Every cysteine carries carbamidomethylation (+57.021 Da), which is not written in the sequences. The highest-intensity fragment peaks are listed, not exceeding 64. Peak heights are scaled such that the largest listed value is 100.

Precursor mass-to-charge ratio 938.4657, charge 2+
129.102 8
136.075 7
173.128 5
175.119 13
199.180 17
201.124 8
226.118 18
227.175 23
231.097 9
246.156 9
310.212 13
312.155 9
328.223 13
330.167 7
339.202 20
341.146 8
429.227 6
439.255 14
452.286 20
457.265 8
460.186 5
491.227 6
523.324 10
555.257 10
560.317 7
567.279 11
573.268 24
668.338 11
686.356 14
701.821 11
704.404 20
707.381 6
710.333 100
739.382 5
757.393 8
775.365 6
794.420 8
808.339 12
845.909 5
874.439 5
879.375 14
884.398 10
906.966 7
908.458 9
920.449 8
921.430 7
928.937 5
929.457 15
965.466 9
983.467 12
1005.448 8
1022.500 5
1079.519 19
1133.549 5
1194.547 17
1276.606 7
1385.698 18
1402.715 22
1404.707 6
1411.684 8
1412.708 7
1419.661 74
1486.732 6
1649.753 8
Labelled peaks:
173.13,internal SL-CO
175.12,y1
199.18,a2
201.12,internal SL
226.12,internal PQ
227.18,b2
231.10,internal TE
246.16,y2
310.21,b3-H2O
328.22,b3
341.15,internal PQD
439.26,b4-H2O
457.27,b4
560.32,y5
701.82,y13-NH3++
707.38,y6
710.33,y13++
794.42,y7
908.46,y8
929.46,parent-H2O++
1022.50,y9
1079.52,y10
1194.55,y11
1419.66,y13
1649.75,y15
Best match: LLTEPQDGNNSFNSLAR (0.99)
Modifications: none | Elemental formula: C79H126N24O29 | Calculated mass: 1874.9123 Da | Precursor mass error: +2.4 ppm | Share of listed intensity explained: 53% | Cleavages seen: 12 of 16 | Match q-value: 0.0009 | Measured neutral mass: 1874.917 Da | Peptide ends: one end was not made by the enzyme | Stretches of unproven order: P5-Q6, N13-L15

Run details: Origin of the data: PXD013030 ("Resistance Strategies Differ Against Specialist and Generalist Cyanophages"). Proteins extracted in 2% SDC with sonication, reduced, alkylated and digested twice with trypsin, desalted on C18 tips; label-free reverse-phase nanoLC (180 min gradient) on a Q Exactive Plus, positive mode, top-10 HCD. Sample details: organism: Synechococcus; treatment: cyanophage infection. Peptides were produced with trypsin as the protease. MS/MS fragmentation: HCD.